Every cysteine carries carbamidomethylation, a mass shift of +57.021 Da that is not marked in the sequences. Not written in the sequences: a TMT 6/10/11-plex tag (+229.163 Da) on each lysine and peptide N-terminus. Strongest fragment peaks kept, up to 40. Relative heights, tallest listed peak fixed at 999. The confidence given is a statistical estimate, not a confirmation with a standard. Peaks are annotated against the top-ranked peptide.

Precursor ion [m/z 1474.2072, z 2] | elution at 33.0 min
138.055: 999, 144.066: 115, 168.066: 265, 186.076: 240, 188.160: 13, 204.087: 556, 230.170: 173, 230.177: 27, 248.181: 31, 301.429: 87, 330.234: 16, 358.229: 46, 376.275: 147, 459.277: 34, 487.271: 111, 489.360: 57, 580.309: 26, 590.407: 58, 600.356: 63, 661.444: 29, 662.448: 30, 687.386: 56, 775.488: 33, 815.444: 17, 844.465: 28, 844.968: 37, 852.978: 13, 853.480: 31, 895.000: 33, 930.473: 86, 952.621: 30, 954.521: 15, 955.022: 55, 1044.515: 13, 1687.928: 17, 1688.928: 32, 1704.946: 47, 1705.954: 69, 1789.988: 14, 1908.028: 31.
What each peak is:
138.06 → HexNAc fragment
144.07 → HexNAc fragment
168.07 → HexNAc-2H2O
186.08 → HexNAc-H2O
204.09 → HexNAc
230.17 → intact tag
330.23 → a1+
358.23 → b1+
376.28 → y1+
459.28 → a2+
487.27 → b2+
489.36 → y2+
590.41 → y3+
600.36 → b3+
661.44 → y4+
687.39 → b4+
775.49 → y5+
815.44 → b5+
852.98 → Y0++
930.47 → b6+
954.52 → Y1++
1044.52 → b7+
1704.95 → Y0+
1705.95 → Y0+ isotope
1908.03 → Y1+
Best hit: QELSQDNATLK plus an N-glycan near 1241 Da; its composition is open, taking the precursor as the M+1 isotope peak (very likely, 90%)

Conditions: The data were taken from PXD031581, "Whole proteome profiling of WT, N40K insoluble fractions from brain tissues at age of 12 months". The sample under study is from Mus musculus. Recorded for this sample: run type: fraction series; material: hippocampus; time: 12 months of age; extract: RIPA-insoluble fraction (8 M urea, 2% SDS); tmt mix: wild type and N40K transgenic; fraction: 29. Proteins were subjected to digestion with trypsin. Fragmentation: HCD; instrument: Q Exactive HF.